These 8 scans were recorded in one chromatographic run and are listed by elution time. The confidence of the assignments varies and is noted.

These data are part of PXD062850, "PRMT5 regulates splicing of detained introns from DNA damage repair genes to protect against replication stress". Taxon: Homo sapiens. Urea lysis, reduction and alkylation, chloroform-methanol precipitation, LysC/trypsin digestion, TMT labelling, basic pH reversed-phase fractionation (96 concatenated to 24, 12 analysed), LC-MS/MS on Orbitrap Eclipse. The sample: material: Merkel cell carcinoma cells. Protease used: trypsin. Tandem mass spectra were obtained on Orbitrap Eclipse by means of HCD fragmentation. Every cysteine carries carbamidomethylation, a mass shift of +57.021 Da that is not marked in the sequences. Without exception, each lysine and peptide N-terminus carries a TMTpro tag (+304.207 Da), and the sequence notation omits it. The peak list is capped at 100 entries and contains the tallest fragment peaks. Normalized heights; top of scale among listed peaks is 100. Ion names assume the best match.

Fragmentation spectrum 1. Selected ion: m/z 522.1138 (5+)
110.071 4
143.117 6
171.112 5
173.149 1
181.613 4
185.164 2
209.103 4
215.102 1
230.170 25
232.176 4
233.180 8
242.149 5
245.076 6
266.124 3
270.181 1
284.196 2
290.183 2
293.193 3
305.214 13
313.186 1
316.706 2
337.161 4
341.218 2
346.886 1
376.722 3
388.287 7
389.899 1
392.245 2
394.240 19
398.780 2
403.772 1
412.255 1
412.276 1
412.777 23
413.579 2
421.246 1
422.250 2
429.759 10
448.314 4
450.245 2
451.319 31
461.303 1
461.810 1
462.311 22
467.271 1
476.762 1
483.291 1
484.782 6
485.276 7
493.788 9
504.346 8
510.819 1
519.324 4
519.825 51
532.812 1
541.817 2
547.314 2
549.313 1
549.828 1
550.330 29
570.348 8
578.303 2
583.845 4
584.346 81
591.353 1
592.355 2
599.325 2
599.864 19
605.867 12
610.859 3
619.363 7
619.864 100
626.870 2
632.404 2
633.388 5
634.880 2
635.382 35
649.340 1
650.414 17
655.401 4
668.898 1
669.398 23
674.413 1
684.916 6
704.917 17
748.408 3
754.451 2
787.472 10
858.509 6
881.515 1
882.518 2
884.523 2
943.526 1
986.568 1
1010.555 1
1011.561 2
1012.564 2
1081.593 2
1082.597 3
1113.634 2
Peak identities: 451.319 -> y1; 650.414 -> y3; 787.472 -> y4; 394.240 -> y4(2+); 858.509 -> y5; 429.759 -> y5(2+); 986.568 -> y6; 493.788 -> y6(2+); 550.330 -> y7(2+); 599.864 -> y8(2+); 635.382 -> y9(2+); 684.916 -> y10(2+); 392.245 -> b1; 412.777 -> b2(2+); 462.311 -> b3(2+); 519.825 -> b4(2+); 584.346 -> b5(2+); 619.864 -> b6(2+); 669.398 -> b7(2+); 704.917 -> b8(2+); 754.451 -> b9(2+); 504.346 -> y2-H2O; 632.404 -> y3-H2O; 633.388 -> y3-NH3; 421.246 -> y5-NH3(2+); 485.276 -> y6-NH3(2+); 541.817 -> y7-NH3(2+); 591.353 -> y8-NH3(2+); 626.870 -> y9-NH3(2+); 403.772 -> b2-H2O(2+); 510.819 -> b4-H2O(2+); 610.859 -> b6-H2O(2+); 143.117 -> int AV-CO; 171.112 -> int AV; 209.103 -> int AH; 215.102 -> int VD; 242.149 -> int LQ; 245.076 -> int DE; 266.124 -> int HQ; 270.181 -> int VAV; 284.196 -> int AVL; 313.186 -> int LQA; 337.161 -> int QAH; 341.218 -> int VLQ; 412.255 -> int AVLQ; 450.245 -> int LQAH; 110.071 -> immonium H; 305.214 -> whole tag
Best candidate: SKVDEAVAVLQAHQAK - very strong
PTMs: only the fixed ones
Bonds covered: 14 of 15

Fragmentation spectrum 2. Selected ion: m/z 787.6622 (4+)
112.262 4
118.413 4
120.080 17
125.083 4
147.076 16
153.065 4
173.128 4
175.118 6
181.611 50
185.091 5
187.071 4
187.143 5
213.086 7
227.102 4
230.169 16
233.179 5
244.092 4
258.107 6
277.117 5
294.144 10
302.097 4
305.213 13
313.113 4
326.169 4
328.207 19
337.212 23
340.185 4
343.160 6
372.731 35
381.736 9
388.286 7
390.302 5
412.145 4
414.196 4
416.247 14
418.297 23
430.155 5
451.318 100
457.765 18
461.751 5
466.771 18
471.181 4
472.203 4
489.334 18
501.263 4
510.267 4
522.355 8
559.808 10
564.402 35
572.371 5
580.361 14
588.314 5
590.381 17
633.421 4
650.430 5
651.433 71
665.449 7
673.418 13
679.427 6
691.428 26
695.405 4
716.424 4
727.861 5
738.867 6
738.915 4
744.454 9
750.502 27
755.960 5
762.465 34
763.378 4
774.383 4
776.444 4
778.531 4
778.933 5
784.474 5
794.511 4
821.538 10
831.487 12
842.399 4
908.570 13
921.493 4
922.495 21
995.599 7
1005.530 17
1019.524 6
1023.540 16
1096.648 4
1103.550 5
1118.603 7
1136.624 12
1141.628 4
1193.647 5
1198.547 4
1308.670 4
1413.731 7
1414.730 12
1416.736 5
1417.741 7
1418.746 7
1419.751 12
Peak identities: 451.318 -> y1; 564.402 -> y2; 651.433 -> y3; 750.502 -> y4; 821.538 -> y5; 908.570 -> y6; 995.599 -> y7; 1096.648 -> y8; 418.297 -> b1; 489.334 -> b2; 590.381 -> b3; 691.428 -> b4; 762.465 -> b5; 922.495 -> b6; 1023.540 -> b7; 1136.624 -> b8; 1193.647 -> b9; 1308.670 -> b10; 633.421 -> y3-H2O; 572.371 -> b3-H2O; 673.418 -> b4-H2O; 744.454 -> b5-H2O; 1005.530 -> b7-H2O; 390.302 -> a1; 187.071 -> int GE; 244.092 -> int GAD; 258.107 -> int GEA; 302.097 -> int DGE; 343.160 -> int LGDG; 305.213 -> whole tag
Best candidate: LATTACTLGDGEAVGADSGTSSAVSLK - very strong
PTMs: only the fixed ones
Bonds covered: 18 of 26

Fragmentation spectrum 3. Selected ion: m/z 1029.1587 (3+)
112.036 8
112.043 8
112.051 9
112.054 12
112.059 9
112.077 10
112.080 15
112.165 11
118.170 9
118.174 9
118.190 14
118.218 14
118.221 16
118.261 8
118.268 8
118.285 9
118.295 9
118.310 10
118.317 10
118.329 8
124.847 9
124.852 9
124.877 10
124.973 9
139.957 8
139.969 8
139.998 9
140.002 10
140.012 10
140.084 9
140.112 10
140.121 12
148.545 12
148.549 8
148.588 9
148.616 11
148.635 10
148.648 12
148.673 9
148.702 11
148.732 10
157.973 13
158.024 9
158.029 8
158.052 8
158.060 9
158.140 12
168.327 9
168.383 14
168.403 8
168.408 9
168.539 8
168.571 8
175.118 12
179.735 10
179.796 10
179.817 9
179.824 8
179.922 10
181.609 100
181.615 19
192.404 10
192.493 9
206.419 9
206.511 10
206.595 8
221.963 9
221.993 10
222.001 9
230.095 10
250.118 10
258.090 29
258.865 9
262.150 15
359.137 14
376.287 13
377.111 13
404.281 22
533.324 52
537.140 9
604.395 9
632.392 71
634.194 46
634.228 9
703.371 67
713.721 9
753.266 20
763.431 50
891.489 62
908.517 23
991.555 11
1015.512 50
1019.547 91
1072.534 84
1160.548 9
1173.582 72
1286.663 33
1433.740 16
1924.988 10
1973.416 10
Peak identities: 175.118 -> y1; 262.150 -> y2; 703.371 -> y7; 1015.512 -> y10; 1072.534 -> y11; 1173.582 -> y12; 1286.663 -> y13; 1433.740 -> y14; 404.281 -> b1; 533.324 -> b2; 632.392 -> b3; 763.431 -> b4; 891.489 -> b5; 1019.547 -> b6; 376.287 -> a1; 604.395 -> a3; 991.555 -> a6; 230.095 -> int PC-CO; 258.090 -> int PC; 359.137 -> int PCT; 377.111 -> int TCD; 537.140 -> int CTCD; 634.194 -> int PCTCD
Best candidate: VEVMQQPCTCDFLTGPNTPSSAVSR - very strong
PTMs: only the fixed ones
Bonds covered: 14 of 24

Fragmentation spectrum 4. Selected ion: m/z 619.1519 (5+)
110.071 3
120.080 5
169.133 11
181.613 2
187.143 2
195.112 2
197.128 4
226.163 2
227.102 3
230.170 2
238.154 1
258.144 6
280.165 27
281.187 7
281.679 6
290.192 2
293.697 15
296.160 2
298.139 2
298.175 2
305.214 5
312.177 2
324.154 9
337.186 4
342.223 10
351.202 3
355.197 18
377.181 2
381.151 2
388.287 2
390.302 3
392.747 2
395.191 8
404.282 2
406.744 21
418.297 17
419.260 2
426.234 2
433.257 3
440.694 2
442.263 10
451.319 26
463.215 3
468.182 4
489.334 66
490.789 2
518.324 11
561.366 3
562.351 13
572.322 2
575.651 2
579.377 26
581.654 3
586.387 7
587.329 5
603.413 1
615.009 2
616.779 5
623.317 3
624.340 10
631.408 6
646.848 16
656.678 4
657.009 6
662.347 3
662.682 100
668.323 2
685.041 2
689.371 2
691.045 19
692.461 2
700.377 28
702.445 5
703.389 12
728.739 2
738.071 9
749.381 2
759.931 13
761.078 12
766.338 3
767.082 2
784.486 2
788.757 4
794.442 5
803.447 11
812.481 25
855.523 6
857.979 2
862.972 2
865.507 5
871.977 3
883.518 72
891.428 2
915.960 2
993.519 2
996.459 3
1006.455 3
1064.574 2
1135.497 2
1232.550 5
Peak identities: 451.319 -> y1; 226.163 -> y1(2+); 579.377 -> y2; 290.192 -> y2(2+); 692.461 -> y3; 646.848 -> b8(2+); 703.389 -> b9(2+); 759.931 -> b10(2+); 803.447 -> b11(2+); 871.977 -> b12(2+); 581.654 -> b12(3+); 624.340 -> b13(3+); 993.519 -> b14(2+); 662.682 -> b14(3+); 700.377 -> b15(3+); 738.071 -> b16(3+); 767.082 -> b17(3+); 561.366 -> y2-H2O; 562.351 -> y2-NH3; 281.679 -> y2-NH3(2+); 794.442 -> b11-H2O(2+); 862.972 -> b12-H2O(2+); 381.151 -> int HQD; 468.182 -> int SHQD; 110.071 -> immonium H; 305.214 -> whole tag
Best candidate: YRPQTLNDLISHQDILSTIQK - very strong
PTMs: only the fixed ones
Bonds covered: 13 of 20

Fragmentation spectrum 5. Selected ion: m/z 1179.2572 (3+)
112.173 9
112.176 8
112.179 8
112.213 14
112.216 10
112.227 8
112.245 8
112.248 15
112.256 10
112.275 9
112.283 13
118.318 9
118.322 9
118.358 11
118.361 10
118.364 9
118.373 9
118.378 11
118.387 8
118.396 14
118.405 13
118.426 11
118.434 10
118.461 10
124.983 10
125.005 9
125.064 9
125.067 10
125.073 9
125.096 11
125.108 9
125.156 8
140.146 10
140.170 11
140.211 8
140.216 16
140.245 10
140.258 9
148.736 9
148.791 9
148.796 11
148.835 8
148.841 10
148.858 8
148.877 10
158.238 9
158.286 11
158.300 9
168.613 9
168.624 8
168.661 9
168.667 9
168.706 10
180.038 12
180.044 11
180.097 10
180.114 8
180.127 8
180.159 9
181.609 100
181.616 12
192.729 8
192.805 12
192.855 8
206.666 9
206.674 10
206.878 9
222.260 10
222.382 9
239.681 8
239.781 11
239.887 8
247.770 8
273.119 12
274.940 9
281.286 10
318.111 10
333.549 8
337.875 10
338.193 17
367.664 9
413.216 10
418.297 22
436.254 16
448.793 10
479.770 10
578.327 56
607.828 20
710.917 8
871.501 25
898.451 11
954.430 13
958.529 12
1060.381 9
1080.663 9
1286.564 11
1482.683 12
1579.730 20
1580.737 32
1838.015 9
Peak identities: 1286.564 -> y11; 1482.683 -> y13; 1579.730 -> y14; 418.297 -> b1; 578.327 -> b2; 871.501 -> b5; 958.529 -> b6; 1580.737 -> y14 isotope
Best candidate: LCPPVSGQAAMDIVVNPPVAGEESFEQFSR - weak

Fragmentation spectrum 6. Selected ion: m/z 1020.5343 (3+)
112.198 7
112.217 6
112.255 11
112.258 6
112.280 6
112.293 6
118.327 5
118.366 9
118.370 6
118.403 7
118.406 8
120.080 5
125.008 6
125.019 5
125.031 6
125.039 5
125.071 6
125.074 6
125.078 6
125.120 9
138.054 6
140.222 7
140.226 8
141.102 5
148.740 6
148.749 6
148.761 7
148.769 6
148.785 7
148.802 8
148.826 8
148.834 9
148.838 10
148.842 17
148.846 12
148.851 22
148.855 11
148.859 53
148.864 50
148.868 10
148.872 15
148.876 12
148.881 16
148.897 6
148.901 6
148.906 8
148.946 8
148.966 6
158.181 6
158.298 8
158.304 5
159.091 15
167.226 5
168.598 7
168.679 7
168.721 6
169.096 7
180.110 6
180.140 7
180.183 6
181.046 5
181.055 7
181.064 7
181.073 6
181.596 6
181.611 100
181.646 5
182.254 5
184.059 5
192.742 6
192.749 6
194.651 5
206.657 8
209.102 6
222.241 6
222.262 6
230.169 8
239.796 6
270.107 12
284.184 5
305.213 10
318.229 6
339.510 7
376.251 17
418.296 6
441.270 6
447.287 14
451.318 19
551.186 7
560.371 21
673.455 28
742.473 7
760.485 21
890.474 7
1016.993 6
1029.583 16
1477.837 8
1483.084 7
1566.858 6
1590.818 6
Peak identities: 451.318 -> y1; 376.251 -> b1; 447.287 -> b2; 560.371 -> b3; 673.455 -> b4; 760.485 -> b5; 1029.583 -> b8; 742.473 -> b5-H2O; 159.091 -> immonium W; 305.213 -> whole tag
Best candidate: AALLSPGDPAIWAGLMAACHADDK - strong
PTMs: only the fixed ones
Bonds covered: 7 of 23

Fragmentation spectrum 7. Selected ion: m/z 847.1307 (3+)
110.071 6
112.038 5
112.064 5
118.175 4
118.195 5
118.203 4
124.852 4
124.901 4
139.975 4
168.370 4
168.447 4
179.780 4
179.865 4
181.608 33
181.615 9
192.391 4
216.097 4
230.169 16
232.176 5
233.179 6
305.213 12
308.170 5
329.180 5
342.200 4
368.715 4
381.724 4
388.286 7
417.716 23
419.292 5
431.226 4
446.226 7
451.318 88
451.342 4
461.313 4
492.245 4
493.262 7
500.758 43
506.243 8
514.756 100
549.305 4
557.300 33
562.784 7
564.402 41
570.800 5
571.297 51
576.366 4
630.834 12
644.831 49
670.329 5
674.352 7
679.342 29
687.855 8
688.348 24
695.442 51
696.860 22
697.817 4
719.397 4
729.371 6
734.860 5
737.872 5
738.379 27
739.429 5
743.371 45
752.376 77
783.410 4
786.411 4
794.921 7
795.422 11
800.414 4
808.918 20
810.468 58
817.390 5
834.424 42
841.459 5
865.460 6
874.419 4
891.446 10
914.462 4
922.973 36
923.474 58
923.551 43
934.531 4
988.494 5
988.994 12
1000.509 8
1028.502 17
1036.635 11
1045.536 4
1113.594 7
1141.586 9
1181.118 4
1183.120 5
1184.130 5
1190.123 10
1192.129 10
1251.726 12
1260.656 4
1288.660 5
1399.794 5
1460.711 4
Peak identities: 451.318 -> y1; 564.402 -> y2; 695.442 -> y3; 810.468 -> y4; 923.551 -> y5; 1036.635 -> y6; 1251.726 -> y8; 461.313 -> b1; 719.397 -> b3; 834.424 -> b4; 417.716 -> b4(2+); 891.446 -> b5; 446.226 -> b5(2+); 1028.502 -> b6; 514.756 -> b6(2+); 1141.586 -> b7; 571.297 -> b7(2+); 1288.660 -> b8; 644.831 -> b8(2+); 688.348 -> b9(2+); 752.376 -> b10(2+); 808.918 -> b11(2+); 865.460 -> b12(2+); 922.973 -> b13(2+); 988.494 -> b14(2+); 817.390 -> b4-NH3; 874.419 -> b5-NH3; 506.243 -> b6-NH3(2+); 562.784 -> b7-NH3(2+); 679.342 -> b9-H2O(2+); 743.371 -> b10-H2O(2+); 914.462 -> b13-NH3(2+); 1000.509 -> a6; 1113.594 -> a7; 1260.656 -> a8; 841.459 -> precursor-NH3(3+); 216.097 -> int SQ; 308.170 -> int GHL; 329.180 -> int SQL; 342.200 -> int LLD; 110.071 -> immonium H; 305.213 -> whole tag; 923.474 -> b13(2+) isotope
Best candidate: REEDGHLFSQLLDMLK - very strong
PTMs: only the fixed ones
Bonds covered: 14 of 15

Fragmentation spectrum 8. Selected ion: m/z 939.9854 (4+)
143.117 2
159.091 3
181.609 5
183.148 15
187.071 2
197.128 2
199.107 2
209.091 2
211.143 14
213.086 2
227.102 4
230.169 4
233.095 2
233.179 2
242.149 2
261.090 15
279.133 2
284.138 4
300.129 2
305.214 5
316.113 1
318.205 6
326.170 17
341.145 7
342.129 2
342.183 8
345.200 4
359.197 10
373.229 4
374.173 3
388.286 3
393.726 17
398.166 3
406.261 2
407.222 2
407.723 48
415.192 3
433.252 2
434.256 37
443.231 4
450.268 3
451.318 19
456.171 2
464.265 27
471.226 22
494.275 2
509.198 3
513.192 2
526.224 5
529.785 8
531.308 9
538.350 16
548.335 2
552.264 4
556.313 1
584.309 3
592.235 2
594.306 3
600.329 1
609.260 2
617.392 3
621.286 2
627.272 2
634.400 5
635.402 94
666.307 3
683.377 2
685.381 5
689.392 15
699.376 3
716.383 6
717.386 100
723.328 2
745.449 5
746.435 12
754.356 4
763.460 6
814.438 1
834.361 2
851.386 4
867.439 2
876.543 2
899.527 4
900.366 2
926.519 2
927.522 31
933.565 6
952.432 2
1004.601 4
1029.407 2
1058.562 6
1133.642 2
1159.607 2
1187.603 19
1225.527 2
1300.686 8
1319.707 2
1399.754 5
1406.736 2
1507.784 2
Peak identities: 451.318 -> y1; 538.350 -> y2; 635.402 -> y3; 318.205 -> y3(2+); 763.460 -> y4; 876.543 -> y5; 933.565 -> y6; 1004.601 -> y7; 1133.642 -> y8; 1319.707 -> y10; 1406.736 -> y11; 1507.784 -> y12; 434.256 -> b1; 531.308 -> b2; 717.386 -> b3; 814.438 -> b4; 927.522 -> b5; 1058.562 -> b6; 1187.603 -> b7; 1300.686 -> b8; 1399.754 -> b9; 617.392 -> y3-H2O; 745.449 -> y4-H2O; 746.435 -> y4-NH3; 373.229 -> y4-H2O(2+); 699.376 -> b3-H2O; 406.261 -> a1; 689.392 -> a3; 899.527 -> a5; 1159.607 -> a7; 183.148 -> int PL-CO; 187.071 -> int GE; 197.128 -> int VP; 199.107 -> int PE-CO; 209.091 -> int PE-H2O; 211.143 -> int PL; 213.086 -> int DP; 227.102 -> int PE; 233.095 -> int ME-CO; 242.149 -> int LQ; 261.090 -> int ME; 284.138 -> int PW; 300.129 -> int NGQ; 316.113 -> int GEE; 326.170 -> int PLD; 341.145 -> int PEN; 342.129 -> int DPE; 342.183 -> int PLM; 374.173 -> int LME; 398.166 -> int PENG; 456.171 -> int DPEN; 471.226 -> int PLME; 494.275 -> int PWPL; 526.224 -> int PENGQ; 552.264 -> int PLDPE; 584.309 -> int PLMEL; 627.272 -> int PENGQT; 666.307 -> int PLDPEN; 683.377 -> int PLMELV; 754.356 -> int PWPLME; 159.091 -> immonium W; 305.214 -> whole tag
Best candidate: EPWPLMELVPLDPENGQTSGEEAGLQPSK - very strong
PTMs: only the fixed ones
Bonds covered: 20 of 28